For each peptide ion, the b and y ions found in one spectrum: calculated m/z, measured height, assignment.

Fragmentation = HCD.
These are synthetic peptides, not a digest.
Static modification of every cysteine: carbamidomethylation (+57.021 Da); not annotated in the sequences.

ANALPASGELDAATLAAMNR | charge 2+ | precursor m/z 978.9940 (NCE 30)
```
(175.119, 0.04) y(1)
(186.087, 0.41) b(2)
(257.124, 1.00) b(3)
(289.162, 0.03) y(2)
(370.208, 0.08) b(4)
(420.202, 0.05) y(3)
(491.239, 0.08) y(4)
(562.277, 0.10) y(5)
(625.330, 0.01) b(7)
(675.361, 0.05) y(6)
(776.408, 0.11) y(7)
(794.393, 0.27) y(16)++
(847.445, 0.08) y(8)
(918.483, 0.22) y(9)
(1033.510, 0.16) y(10)
(1146.594, 0.13) y(11)
(1275.636, 0.04) y(12)
(1332.658, 0.12) y(13)
(1419.690, 0.12) y(14)
(1490.727, 0.05) y(15)
(1587.780, 0.48) y(16)
```

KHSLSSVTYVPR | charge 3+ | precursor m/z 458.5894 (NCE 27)
```
(175.119, 0.05) y(1)
(266.161, 0.05) b(2)
(267.655, 0.05) y(4)++
(272.172, 0.33) y(2)
(277.158, 0.01) b(5)++
(318.179, 0.13) y(5)++
(320.674, 0.06) b(6)++
(353.193, 0.04) b(3)
(370.208, 0.09) b(7)++
(371.240, 0.47) y(3)
(420.732, 0.08) b(8)++
(466.277, 0.03) b(4)
(502.264, 0.02) b(9)++
(534.303, 0.78) y(4)
(553.309, 0.05) b(5)
(623.333, 0.06) y(11)++
(635.351, 1.00) y(5)
(640.341, 0.23) b(6)
(734.420, 0.04) y(6)
(739.410, 0.15) b(7)
(821.452, 0.02) y(7)
(840.457, 0.05) b(8)
(1003.521, 0.02) b(9)
```

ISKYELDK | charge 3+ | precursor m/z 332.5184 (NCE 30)
```
(147.113, 0.33) y(1)
(201.123, 0.02) b(2)
(262.140, 0.53) y(2)
(375.224, 0.46) y(3)
(398.216, 0.13) y(6)++
(441.732, 0.17) y(7)++
(504.266, 0.26) y(4)
(621.324, 0.02) b(5)
(667.330, 1.00) y(5)
(795.425, 0.04) y(6)
```

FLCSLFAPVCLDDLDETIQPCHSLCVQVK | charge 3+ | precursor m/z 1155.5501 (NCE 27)
```
(261.160, 0.09) b(2)
(374.240, 0.09) y(3)
(421.190, 0.23) b(3)
(473.308, 0.05) y(4)
(508.222, 0.16) b(4)
(614.302, 0.07) y(10)++
(621.307, 0.12) b(5)
(633.339, 0.05) y(5)
(768.375, 0.09) b(6)
(785.397, 0.05) y(13)++
(833.455, 0.07) y(7)
(839.412, 0.14) b(7)
(1021.488, 0.02) y(17)++
(1135.543, 0.02) y(19)++
(1215.559, 0.09) y(20)++
(1227.597, 0.33) y(10)
(1313.619, 0.93) y(22)++
(1349.138, 0.35) y(23)++
(1355.656, 0.07) y(11)
(1422.672, 0.33) y(24)++
(1423.675, 1.00) b(12)
(1468.740, 0.05) y(12)
(1522.730, 0.02) y(26)++
(1569.788, 0.02) y(13)
(1698.830, 0.02) y(14)
```

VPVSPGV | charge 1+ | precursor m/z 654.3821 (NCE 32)
```
(175.108, 0.05) y(2)
(197.128, 0.34) b(2)
(272.160, 1.00) y(3)
(296.197, 0.14) b(3)
(359.193, 0.63) y(4)
(383.229, 0.68) b(4)
(480.282, 0.02) b(5)
(537.303, 0.06) b(6)
(555.314, 0.27) y(6)
```

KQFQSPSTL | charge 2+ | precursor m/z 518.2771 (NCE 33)
```
(132.102, 0.78) y(1)
(233.150, 1.00) y(2)
(257.161, 0.16) b(2)
(266.648, 0.05) b(4)++
(310.164, 0.08) b(5)++
(320.182, 0.06) y(3)
(358.690, 0.04) b(6)++
(402.206, 0.02) b(7)++
(417.234, 0.46) y(4)
(504.266, 0.23) y(5)
(532.288, 0.21) b(4)
(619.320, 0.78) b(5)
(716.373, 0.10) b(6)
(803.405, 0.35) b(7)
(904.452, 0.22) b(8)
```

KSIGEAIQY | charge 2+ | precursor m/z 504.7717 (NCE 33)
```
(182.081, 0.69) y(1)
(216.134, 0.02) b(2)
(258.145, 0.02) b(5)++
(293.663, 0.02) b(6)++
(310.140, 0.13) y(2)
(329.218, 0.04) b(3)
(414.235, 0.01) b(8)++
(515.282, 0.19) b(5)
(586.320, 1.00) b(6)
(699.404, 0.70) b(7)
(827.462, 0.22) b(8)
```

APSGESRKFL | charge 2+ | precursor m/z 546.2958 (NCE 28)
```
(132.102, 0.03) y(1)
(169.097, 0.15) b(2)
(256.129, 0.05) b(3)
(279.170, 0.05) y(2)
(407.214, 0.01) b(8)++
(418.735, 0.02) y(7)++
(442.193, 0.03) b(5)
(462.251, 0.16) y(8)++
(480.749, 0.18) b(9)++
(510.777, 1.00) y(9)++
(563.366, 0.01) y(4)
(650.398, 0.09) y(5)
(685.326, 0.02) b(7)
(779.441, 0.04) y(6)
(813.421, 0.06) b(8)
(836.462, 0.17) y(7)
(923.495, 0.55) y(8)
(1020.547, 0.05) y(9)
```

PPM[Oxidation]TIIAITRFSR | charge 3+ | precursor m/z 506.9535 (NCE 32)
```
(175.119, 0.18) y(1)
(195.113, 0.08) b(2)
(342.148, 0.02) b(3)
(390.230, 0.02) y(6)++
(409.219, 0.04) y(3)
(425.748, 0.10) y(7)++
(482.290, 0.22) y(8)++
(538.832, 0.39) y(9)++
(556.280, 0.06) b(5)
(589.356, 1.00) y(10)++
(662.874, 0.41) y(11)++
(666.368, 0.02) y(5)
(669.364, 0.08) b(6)
(711.400, 0.59) y(12)++
(740.401, 0.06) b(7)
```

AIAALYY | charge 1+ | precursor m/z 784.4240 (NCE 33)
```
(182.081, 0.02) y(1)
(185.128, 0.23) b(2)
(256.166, 0.96) b(3)
(327.203, 1.00) b(4)
(345.145, 0.20) y(2)
(440.287, 0.13) b(5)
(458.229, 0.01) y(3)
(603.350, 0.01) b(6)
```

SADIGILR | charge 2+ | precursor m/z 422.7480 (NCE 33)
```
(159.076, 0.47) b(2)
(175.119, 0.38) y(1)
(274.103, 0.47) b(3)
(288.203, 0.10) y(2)
(401.287, 0.13) y(3)
(458.309, 1.00) y(4)
(571.393, 0.49) y(5)
(686.420, 0.88) y(6)
(757.457, 0.05) y(7)
```